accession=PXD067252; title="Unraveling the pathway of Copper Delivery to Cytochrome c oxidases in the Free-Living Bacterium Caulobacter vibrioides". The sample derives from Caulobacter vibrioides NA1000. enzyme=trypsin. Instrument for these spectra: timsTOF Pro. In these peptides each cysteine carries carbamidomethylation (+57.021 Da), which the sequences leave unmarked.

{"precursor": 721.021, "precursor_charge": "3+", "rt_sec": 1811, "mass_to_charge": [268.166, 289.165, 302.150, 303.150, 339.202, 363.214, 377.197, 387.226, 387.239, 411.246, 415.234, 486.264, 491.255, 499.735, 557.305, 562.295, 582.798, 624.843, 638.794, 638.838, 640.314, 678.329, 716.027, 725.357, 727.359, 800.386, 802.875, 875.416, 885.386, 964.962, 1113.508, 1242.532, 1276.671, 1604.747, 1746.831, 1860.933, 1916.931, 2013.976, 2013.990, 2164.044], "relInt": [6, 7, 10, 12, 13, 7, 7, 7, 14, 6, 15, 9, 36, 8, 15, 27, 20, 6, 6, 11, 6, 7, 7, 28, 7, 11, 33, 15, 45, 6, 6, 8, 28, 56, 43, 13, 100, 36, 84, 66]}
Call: FPGIAAPHKEDICYATTNR (confidence 99%)
Chemical formula: C95H145N27O29S
Theoretical neutral mass: 2160.0422 Da
Explained intensity: 68%
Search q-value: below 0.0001
Organism: Caulobacter vibrioides
Order taken from the database: P7-K9, N18-R19
Fragment matches:
y2: 289.17
y4: 491.26
y5: 562.30
y6: 725.36
y7: 885.39
y8^2: 499.74
y9: 1113.51
y10: 1242.53
y13: 1604.75
y13^2: 802.88
y15: 1746.83
y17: 1916.93
y18: 2013.98
b3: 302.15
b4: 415.23
b5: 486.26
b6: 557.31
b12: 1276.67
b12^2: 638.84
b14^2: 800.39
a4: 387.24
internal PGI: 268.17
internal PGIA: 339.20
internal PHK: 363.21